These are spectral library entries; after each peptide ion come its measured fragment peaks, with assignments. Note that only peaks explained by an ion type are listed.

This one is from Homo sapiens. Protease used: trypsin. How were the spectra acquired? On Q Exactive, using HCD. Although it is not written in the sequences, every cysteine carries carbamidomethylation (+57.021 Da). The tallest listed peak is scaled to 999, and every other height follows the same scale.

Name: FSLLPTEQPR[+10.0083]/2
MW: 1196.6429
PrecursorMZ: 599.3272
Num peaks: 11
101.071 66 Imm-Q
120.081 998 Imm-F
185.127 256 y1+
207.112 84 a2+
235.108 99 b2+
282.179 98 y2+
330.181 434 b3-H2O+
410.237 181 y3+
640.328 92 y5+
737.379 999 y6+
850.463 68 y7+
Confidence: 99%

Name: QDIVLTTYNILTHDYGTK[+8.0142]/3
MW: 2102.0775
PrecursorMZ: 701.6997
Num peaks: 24
101.071 314 a1+
110.071 291 Imm-H
136.076 999 Imm-Y
137.116 493 y1-H2O+
155.127 607 y1+
216.098 203 a2+
226.082 494 b2-H2O+
227.065 266 b2-NH3+
244.092 867 b2+
313.196 214 y3+
339.165 230 b3-H2O+
340.149 338 b3-NH3+
357.176 486 b3+
379.163 149 internal-TYN
438.235 228 b4-H2O+
439.218 270 b4-NH3+
476.259 606 y4+
591.287 288 y5+
728.343 382 y6+
829.391 605 y7+
942.474 659 y8+
1055.557 243 y9+
1169.603 273 y10+
1332.666 151 y11+
Confidence: 99%

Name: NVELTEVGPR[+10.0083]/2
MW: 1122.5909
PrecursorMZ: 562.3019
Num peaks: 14
102.055 108 Imm-E
185.127 257 y1+
186.124 999 a2+
197.092 105 b2-NH3+
214.118 342 b2+
326.133 38 b3-NH3+
339.202 150 y3+
343.161 107 b3+
438.269 198 y4+
567.312 50 y5+
668.358 269 y6+
781.447 269 y7+
892.466 123 y8-H2O+
910.484 628 y8+
Confidence: 99%

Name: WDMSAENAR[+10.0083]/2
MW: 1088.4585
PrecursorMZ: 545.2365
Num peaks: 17
102.055 80 Imm-E
104.053 93 Imm-M
159.092 999 Imm-W
185.127 178 y1+
219.080 31 internal-MS
256.164 39 y2+
274.119 58 a2+
302.113 229 b2+
315.130 27 internal-AEN
370.207 168 y3+
481.237 38 y4-H2O+
499.249 155 y4+
570.287 198 y5+
639.307 172 y6-H2O+
657.317 419 y6+
788.358 479 y7+
903.385 336 y8+
Confidence: 99%